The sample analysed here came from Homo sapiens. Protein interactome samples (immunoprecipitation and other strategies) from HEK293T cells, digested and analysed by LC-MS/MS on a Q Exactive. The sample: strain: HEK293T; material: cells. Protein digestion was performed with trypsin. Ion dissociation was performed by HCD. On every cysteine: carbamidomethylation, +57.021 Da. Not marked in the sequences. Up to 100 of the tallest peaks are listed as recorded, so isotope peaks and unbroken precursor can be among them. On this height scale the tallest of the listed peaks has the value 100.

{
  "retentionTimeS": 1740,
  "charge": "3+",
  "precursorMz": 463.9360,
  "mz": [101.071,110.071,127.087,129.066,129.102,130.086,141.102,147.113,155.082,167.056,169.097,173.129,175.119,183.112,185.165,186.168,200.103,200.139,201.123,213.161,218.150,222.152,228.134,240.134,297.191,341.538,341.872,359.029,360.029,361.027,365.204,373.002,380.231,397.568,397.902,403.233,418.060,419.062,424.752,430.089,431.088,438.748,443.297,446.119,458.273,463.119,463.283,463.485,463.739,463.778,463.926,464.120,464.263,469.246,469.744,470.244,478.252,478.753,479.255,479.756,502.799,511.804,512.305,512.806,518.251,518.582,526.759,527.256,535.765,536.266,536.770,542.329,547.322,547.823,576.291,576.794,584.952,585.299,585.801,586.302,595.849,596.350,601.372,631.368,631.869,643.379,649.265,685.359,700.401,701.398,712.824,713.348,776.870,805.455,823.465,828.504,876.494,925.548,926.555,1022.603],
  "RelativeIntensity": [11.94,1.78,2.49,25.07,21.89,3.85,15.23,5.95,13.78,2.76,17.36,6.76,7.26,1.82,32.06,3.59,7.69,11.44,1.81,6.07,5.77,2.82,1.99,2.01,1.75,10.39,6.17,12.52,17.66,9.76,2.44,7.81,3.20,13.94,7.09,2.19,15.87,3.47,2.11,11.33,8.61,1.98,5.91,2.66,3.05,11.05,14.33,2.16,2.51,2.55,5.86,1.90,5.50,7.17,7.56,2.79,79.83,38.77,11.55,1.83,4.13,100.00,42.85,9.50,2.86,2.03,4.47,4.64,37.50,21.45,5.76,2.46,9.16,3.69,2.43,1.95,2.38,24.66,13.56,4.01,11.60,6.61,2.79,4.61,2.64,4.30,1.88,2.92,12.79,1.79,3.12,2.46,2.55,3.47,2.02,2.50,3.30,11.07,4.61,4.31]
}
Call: GAAPAPPGKTGPAVAK, probability 0.99
Formula: C62H104N18O18
Taxon: Homo sapiens
Order not fixed by the main ion series: G1-A2, P7-K9, G11-V14
Fragment matches:
147.11	y1
218.15	y2
542.33	y6
643.38	y7
925.55	y10
1022.60	y11
511.80	y11++
547.32	y12++
595.85	y13++
397.57	y13+++
631.37	y14++
129.07	b2
200.10	b3
129.10	y1-H2O
130.09	y1-NH3
200.14	y2-H2O
201.12	y2-NH3
502.80	y11-H2O++
365.20	b9-H2O++
101.07	a2
240.13	int(AAP)
380.23	int(PPGK)
397.90	y13+++ isotope
512.31	y11++ isotope
512.81	y11++ 2nd isotope
547.82	y12++ isotope
596.35	y13++ isotope
631.87	y14++ isotope
926.56	y10 isotope